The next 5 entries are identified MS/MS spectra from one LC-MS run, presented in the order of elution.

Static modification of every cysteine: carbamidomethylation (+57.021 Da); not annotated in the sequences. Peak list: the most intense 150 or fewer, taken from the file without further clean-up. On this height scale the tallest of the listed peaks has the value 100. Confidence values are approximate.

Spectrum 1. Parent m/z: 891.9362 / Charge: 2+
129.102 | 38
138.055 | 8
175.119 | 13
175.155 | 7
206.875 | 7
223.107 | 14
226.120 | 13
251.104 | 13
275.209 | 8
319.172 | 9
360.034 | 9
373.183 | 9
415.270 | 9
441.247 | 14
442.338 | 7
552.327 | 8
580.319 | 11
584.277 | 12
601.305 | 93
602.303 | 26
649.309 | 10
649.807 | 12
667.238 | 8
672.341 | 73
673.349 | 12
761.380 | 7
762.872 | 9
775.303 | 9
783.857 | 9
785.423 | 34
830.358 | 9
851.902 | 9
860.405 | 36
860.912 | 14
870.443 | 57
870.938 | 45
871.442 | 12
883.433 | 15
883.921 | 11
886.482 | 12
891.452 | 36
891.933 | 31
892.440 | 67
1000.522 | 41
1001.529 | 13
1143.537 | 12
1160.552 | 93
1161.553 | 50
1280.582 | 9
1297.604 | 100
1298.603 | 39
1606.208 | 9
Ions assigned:
175.12 y1 +R
319.17 y3 +GS
601.31 y6 +PNA
672.34 y7 +A
785.42 y8 +I
886.48 y9 +T
1000.52 y10 +N
1160.55 y11 +C
1297.60 y12 +H
649.31 y12 2+
762.87 y14 2+ +NI
373.18 b3 +(carb)-KSN
584.28 y6-NH3
1143.54 y11-NH3
1280.58 y12-NH3
883.43 precursor-NH3 2+
891.93 precursor 2+
602.30 y6 isotope
649.81 y12 2+ isotope
673.35 y7 isotope
1001.53 y10 isotope
1161.55 y11 isotope
1298.60 y12 isotope
Call: (carb)-KSNIHCNTIAPNAGSR (very high, 99%)
Monoisotopic mass: 1781.8591 Da
Bond coverage: 11 of 15
Precursor neutral mass: 1781.858 Da

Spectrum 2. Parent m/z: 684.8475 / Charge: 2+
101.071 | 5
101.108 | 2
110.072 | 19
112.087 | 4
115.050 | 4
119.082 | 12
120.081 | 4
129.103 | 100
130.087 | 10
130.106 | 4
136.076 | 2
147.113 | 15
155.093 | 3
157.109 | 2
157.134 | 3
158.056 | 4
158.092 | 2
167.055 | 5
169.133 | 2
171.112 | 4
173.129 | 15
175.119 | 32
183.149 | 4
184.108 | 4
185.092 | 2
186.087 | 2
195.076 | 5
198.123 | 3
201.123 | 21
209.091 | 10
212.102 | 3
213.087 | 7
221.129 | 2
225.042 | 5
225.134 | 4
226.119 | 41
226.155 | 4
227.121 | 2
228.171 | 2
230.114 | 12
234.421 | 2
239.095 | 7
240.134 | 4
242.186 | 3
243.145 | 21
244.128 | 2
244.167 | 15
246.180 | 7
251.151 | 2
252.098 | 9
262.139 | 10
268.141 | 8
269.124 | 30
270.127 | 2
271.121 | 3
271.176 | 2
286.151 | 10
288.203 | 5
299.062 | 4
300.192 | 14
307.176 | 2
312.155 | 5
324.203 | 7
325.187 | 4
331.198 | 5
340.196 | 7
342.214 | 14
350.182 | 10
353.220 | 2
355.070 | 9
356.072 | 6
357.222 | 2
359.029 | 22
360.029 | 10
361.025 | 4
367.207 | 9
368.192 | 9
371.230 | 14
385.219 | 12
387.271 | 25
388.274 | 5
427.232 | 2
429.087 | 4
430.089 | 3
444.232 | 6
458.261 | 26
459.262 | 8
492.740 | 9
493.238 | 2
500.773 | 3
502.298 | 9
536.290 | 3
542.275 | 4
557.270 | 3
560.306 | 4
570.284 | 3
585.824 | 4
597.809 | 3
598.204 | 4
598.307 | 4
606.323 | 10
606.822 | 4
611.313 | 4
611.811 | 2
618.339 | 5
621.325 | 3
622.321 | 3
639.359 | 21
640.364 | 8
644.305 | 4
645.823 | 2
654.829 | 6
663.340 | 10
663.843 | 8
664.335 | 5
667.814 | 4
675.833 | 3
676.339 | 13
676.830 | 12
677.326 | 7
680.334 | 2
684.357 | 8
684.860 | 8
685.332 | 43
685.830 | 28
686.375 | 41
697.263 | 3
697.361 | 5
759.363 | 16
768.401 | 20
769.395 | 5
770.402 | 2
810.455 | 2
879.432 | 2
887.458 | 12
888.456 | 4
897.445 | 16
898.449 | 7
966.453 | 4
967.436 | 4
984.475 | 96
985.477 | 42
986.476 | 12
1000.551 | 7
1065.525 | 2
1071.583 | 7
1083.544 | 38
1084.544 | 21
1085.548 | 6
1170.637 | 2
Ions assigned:
175.12 y1 +R
288.20 y2 +L
387.27 y3 +V
502.30 y4 +D
639.36 y5 +H
768.40 y6 +E
897.45 y7 +E
984.48 y8 +S
492.74 y8 2+
1083.54 y9 +V
542.28 y9 2+
606.32 y10 2+ +K
158.06 b1 +(carb)-N
286.15 b2 +K
385.22 b3 +V
157.11 y1-H2O
158.09 y1-NH3
271.18 y2-NH3
879.43 y7-H2O
1065.53 y9-H2O
597.81 y10-NH3 2+
268.14 b2-H2O
269.12 b2-NH3
367.21 b3-H2O
368.19 b3-NH3
357.22 a3
676.34 precursor-NH3 2+
101.11 immonium K
110.07 immonium H
112.09 immonium R-NH3
270.13 b2-NH3 isotope
388.27 y3 isotope
493.24 y8 2+ isotope
598.31 y10-NH3 2+ isotope
606.82 y10 2+ isotope
640.36 y5 isotope
898.45 y7 isotope
985.48 y8 isotope
986.48 y8 2nd isotope
1084.54 y9 isotope
1085.55 y9 2nd isotope
Call: (carb)-NKVSEEHDVLR (very high, 99%)
Monoisotopic mass: 1367.6793 Da
Bond coverage: 10 of 10
Precursor neutral mass: 1367.680 Da

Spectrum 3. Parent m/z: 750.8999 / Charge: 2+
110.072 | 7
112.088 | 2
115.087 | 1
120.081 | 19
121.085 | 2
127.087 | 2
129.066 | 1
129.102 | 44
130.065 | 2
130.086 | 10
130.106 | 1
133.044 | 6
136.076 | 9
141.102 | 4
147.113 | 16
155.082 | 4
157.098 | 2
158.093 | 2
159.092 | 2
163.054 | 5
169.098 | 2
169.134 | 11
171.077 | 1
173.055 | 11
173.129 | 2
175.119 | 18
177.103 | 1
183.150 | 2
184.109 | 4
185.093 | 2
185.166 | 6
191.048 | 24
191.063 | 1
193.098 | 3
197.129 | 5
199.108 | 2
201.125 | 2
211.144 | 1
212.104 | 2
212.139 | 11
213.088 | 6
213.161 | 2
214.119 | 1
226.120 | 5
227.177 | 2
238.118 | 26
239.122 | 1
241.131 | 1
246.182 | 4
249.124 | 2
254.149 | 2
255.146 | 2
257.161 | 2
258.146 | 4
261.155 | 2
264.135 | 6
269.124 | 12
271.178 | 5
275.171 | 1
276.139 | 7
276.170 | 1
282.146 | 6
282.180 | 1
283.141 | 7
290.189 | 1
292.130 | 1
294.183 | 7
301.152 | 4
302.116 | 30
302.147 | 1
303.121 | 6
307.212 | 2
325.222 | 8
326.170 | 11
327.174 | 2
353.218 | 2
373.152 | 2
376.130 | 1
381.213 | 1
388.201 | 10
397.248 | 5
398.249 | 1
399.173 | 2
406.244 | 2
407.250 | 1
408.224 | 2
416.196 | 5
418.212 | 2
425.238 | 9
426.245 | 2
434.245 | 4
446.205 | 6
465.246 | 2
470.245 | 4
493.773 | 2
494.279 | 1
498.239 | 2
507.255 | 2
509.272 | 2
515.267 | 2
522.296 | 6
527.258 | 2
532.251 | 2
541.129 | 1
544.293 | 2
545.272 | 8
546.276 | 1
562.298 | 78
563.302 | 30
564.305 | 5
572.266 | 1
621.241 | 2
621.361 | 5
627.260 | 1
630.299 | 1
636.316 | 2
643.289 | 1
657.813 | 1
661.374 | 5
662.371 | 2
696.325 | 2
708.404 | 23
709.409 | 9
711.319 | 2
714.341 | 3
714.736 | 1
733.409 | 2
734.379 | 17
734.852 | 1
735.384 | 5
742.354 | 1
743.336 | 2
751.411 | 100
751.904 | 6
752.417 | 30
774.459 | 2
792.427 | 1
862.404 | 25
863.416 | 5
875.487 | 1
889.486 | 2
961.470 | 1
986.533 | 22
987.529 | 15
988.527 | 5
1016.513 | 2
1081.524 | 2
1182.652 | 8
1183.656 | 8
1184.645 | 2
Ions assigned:
147.11 y1 +K
294.18 y2 +F
408.22 y3 +N
465.25 y4 +G
562.30 y5 +P
661.37 y6 +V
774.46 y7 +L
889.49 y8 +D
986.53 y9 +P
493.77 y9 2+
1182.65 y11 +PV
191.05 b1 +(carb)-M(ox)
416.20 b3 +KP
515.27 b4 +V
470.25 b8 2+
129.10 y1-H2O
130.09 y1-NH3
276.17 y2-H2O
545.27 y5-NH3
255.15 b2-CH4SO
302.12 b2-NH3
399.17 b3-NH3
498.24 b4-NH3
163.05 a1
388.20 a3
254.15 int(VPG)
269.12 int(PGN)
325.22 int(KPV)
326.17 int(PDL)
425.24 int(VPDL)
522.30 int(PVPDL)
621.36 int(PVPDLV)
120.08 immonium F
121.09 immonium F isotope
130.11 y1-H2O isotope
303.12 b2-NH3 isotope
327.17 int(PDL) isotope
426.25 int(VPDL) isotope
494.28 y9 2+ isotope
546.28 y5-NH3 isotope
563.30 y5 isotope
564.31 y5 2nd isotope
662.37 y6 isotope
987.53 y9 isotope
988.53 y9 2nd isotope
1183.66 y11 isotope
Call: (carb)-M(ox)KPVPDLVPGNFK (very high, 99%)
Monoisotopic mass: 1499.7806 Da
Bond coverage: 12 of 12
Precursor neutral mass: 1499.785 Da

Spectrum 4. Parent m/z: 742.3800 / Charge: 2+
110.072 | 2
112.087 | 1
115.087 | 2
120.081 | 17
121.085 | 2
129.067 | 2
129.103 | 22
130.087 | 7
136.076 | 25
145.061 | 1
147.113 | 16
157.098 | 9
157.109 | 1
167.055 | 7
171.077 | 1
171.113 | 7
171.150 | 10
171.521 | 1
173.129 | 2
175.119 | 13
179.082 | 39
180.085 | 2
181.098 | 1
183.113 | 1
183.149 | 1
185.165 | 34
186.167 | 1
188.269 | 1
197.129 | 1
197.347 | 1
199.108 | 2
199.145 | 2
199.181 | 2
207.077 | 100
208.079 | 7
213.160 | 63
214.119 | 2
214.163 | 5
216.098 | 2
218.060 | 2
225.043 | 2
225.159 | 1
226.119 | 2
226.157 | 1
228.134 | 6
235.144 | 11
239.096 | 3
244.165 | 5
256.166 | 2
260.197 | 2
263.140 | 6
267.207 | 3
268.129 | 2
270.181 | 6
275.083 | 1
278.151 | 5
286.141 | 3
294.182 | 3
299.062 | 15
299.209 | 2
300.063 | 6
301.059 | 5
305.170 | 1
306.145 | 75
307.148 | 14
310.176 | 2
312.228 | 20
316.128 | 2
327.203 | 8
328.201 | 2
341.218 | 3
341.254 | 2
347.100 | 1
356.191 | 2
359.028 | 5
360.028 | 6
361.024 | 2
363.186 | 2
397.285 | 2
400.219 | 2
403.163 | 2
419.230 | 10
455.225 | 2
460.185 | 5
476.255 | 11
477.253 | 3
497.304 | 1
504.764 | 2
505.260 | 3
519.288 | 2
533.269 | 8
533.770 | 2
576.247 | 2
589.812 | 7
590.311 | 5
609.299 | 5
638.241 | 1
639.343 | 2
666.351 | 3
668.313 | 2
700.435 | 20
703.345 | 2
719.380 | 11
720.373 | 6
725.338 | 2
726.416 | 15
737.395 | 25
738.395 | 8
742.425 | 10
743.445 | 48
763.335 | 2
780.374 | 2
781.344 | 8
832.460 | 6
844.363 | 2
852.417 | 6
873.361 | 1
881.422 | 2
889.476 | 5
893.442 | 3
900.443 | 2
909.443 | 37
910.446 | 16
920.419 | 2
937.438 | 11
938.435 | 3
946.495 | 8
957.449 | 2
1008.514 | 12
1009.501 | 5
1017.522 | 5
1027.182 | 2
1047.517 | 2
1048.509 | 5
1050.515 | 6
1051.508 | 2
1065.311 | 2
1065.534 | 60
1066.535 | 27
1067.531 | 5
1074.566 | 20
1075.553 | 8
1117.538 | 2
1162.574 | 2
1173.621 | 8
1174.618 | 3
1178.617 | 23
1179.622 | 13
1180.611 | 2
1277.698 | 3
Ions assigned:
147.11 y1 +K
363.19 y3 +SE
519.29 y4 +R
737.40 y6 +AF
852.42 y7 +D
909.44 y8 +G
455.23 y8 2+
1008.51 y9 +V
504.76 y9 2+
1065.53 y10 +G
533.27 y10 2+
1178.62 y11 +I
589.81 y11 2+
1277.70 y12 +V
639.34 y12 2+
207.08 b1 +(carb)-Y
306.15 b2 +V
419.23 b3 +I
476.26 b4 +G
129.10 y1-H2O
130.09 y1-NH3
719.38 y6-H2O
720.37 y6-NH3
1047.52 y10-H2O
1048.51 y10-NH3
179.08 a1
278.15 a2
157.10 int(GV)
171.11 int(IG)
185.17 int(VI-CO)
213.16 int(VI)
214.12 int(GVG)
270.18 int(VIG)
327.20 int(IGVG)
112.09 immonium R-NH3
120.08 immonium F
136.08 immonium Y
121.09 immonium F isotope
180.09 a1 isotope
186.17 int(VI-CO) isotope
208.08 b1 isotope
214.16 int(VI) isotope
307.15 b2 isotope
533.77 y10 2+ isotope
590.31 y11 2+ isotope
738.40 y6 isotope
910.45 y8 isotope
1066.54 y10 isotope
1067.53 y10 2nd isotope
1179.62 y11 isotope
Call: (carb)-YVIGVGDAFRSEK (very high, 99%)
Monoisotopic mass: 1482.7467 Da
Bond coverage: 10 of 12
Precursor neutral mass: 1482.745 Da

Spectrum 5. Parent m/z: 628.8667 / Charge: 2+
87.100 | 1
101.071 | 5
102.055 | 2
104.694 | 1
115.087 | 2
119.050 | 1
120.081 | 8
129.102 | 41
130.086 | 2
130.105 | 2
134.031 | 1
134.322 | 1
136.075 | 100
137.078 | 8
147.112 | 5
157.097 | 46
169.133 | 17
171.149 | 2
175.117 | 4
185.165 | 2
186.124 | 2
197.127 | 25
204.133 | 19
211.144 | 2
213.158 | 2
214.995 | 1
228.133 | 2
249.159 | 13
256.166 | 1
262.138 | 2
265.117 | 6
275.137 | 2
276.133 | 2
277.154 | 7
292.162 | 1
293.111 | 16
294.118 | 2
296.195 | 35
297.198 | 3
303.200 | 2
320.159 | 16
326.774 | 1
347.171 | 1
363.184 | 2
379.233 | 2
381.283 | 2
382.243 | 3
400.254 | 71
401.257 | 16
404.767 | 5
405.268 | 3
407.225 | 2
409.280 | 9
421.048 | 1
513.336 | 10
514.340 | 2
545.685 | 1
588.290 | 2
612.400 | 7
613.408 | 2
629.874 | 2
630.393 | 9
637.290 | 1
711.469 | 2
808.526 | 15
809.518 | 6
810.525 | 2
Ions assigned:
147.11 y1 +K
204.13 y2 +G
303.20 y3 +V
400.25 y4 +P
513.34 y5 +I
612.40 y6 +V
711.47 y7 +V
808.53 y8 +P
404.77 y8 2+
157.10 b1 +(carb)-L
320.16 b2 +Y
130.09 y1-NH3
186.12 y2-H2O
382.24 y4-H2O
129.10 a1
292.16 a2
169.13 int(PV-CO)
185.17 int(VI-CO)
197.13 int(PV)
211.14 int(IP)
213.16 int(VI)
265.12 int(YE-CO)
293.11 int(YE)
296.20 int(PVV)
409.28 int(PVVI)
102.06 immonium E
136.08 immonium Y
130.11 a1 isotope
137.08 immonium Y isotope
297.20 int(PVV) isotope
401.26 y4 isotope
405.27 y8 2+ isotope
514.34 y5 isotope
613.41 y6 isotope
Call: (carb)-LYEPVVIPVGK (very high, 99%)
Monoisotopic mass: 1255.7176 Da
Bond coverage: 10 of 10
Precursor neutral mass: 1255.719 Da

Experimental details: The sample originates from Homo sapiens. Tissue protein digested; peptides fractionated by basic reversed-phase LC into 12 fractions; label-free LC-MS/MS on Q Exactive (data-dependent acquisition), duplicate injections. The sample: material: lung tissue; clinical group: lung squamous cell carcinoma tumor; method: label-free LC-MS/MS, Q Exactive, basic reversed-phase fractionation; fraction: bRPLC fraction 10. The peptides result from digestion with trypsin. Peptides were fragmented with HCD.